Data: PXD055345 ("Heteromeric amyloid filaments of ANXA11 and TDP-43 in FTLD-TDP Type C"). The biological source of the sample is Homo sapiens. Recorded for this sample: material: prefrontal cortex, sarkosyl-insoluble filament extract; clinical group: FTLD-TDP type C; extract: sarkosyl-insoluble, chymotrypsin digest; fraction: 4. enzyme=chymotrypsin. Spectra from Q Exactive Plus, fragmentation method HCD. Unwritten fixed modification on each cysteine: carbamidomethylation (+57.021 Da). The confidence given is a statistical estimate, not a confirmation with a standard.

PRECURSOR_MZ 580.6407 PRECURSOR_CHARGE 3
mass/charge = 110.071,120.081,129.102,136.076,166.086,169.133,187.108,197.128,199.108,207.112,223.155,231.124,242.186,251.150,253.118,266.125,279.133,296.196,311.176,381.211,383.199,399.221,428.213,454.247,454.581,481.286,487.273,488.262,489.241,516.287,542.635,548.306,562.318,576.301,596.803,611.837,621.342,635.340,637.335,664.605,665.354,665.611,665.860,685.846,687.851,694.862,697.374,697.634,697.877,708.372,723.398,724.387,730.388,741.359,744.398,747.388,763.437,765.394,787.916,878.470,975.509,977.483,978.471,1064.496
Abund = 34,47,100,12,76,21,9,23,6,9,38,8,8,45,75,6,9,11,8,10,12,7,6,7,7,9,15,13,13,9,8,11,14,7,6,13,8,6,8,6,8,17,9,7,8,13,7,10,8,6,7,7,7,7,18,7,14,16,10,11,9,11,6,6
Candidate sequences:
#1 LKQHNSGPN(+0.98)SKPVVSF (98%)
Mods: deamidation on N9 | Formula: C77H122N22O24 | Monoisotopic mass: 1738.9002 Da | Precursor error: +0.0 ppm | Intensity explained: 54% | Bonds covered: 12 of 15 | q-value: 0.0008 | Observed mass: 1738.900 Da | Order taken from the database: L1-K2, H4-N5, P12-V13
What each peak is: imm(H) (110.071); imm(F) (120.081); y1+ (166.086); int(PV-CO) (169.133); int(VS) (187.108); int(PV) (197.128); b2+ (242.186); y2+ (253.118); int(QH) (266.125); int(PVV) (296.196); b5++ (311.176); b7++ (383.199); int(PN(+0.98)SK) (428.213); y9++ (488.262); b9++ (489.241); y5+ (548.306); b11++ (596.803); b5+ (621.342); y13++ (685.846); b13++ (694.862); b6+ (708.372); y14-NH3++ (741.359); b14++ (744.398); b7-H2O+ (747.388); y7+ (763.437); b7+ (765.394); b15++ (787.916); y8+ (878.470); y9+ (975.509); b9+ (977.483); b10+ (1064.496)